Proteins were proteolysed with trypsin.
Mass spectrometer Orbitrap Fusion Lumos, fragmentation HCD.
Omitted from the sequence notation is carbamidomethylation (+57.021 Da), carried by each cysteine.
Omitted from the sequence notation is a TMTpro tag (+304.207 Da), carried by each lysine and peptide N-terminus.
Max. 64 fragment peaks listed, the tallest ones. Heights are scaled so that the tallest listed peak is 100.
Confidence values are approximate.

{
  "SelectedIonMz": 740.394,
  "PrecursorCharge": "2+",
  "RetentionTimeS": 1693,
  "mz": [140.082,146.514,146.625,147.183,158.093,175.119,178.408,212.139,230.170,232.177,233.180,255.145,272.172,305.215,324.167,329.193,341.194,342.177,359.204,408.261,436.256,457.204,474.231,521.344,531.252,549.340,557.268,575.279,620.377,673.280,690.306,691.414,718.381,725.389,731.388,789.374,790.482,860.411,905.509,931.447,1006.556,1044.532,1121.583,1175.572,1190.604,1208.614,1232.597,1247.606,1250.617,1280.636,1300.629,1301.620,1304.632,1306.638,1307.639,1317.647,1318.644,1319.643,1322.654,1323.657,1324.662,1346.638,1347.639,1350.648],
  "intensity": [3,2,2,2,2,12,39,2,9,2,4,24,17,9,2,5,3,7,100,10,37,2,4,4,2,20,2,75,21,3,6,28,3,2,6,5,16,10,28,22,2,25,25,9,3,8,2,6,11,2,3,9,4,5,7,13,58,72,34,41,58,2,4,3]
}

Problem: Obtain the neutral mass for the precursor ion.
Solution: 1478.773 Da, found by subtracting 1.00728 from the m/z and multiplying the difference by 2.

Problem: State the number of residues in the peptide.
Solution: 11 residues.

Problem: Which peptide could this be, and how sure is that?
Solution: MIAAVDTDSPR, very high

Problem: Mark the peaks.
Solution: 175.119 [y1]; 272.172 [y2]; 359.204 [y3]; 474.231 [y4]; 575.279 [y5]; 690.306 [y6]; 789.374 [y7]; 860.411 [y8]; 931.447 [y9]; 1044.532 [y10]; 436.256 [b1]; 549.340 [b2]; 620.377 [b3]; 691.414 [b4]; 790.482 [b5]; 905.509 [b6]; 1006.556 [b7]; 1121.583 [b8]; 1208.614 [b9]; 158.093 [y1-NH3]; 255.145 [y2-NH3]; 341.194 [y3-H2O]; 342.177 [y3-NH3]; 457.204 [y4-NH3]; 557.268 [y5-H2O]; 673.280 [y6-NH3]; 1190.604 [b9-H2O]; 408.261 [a1]; 521.344 [a2]; 731.388 [p-H2O++]; 305.215 [cleaved tag]

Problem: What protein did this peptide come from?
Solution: Apoptosis regulator BAX (BAX, Q07812), residues 79 to 89.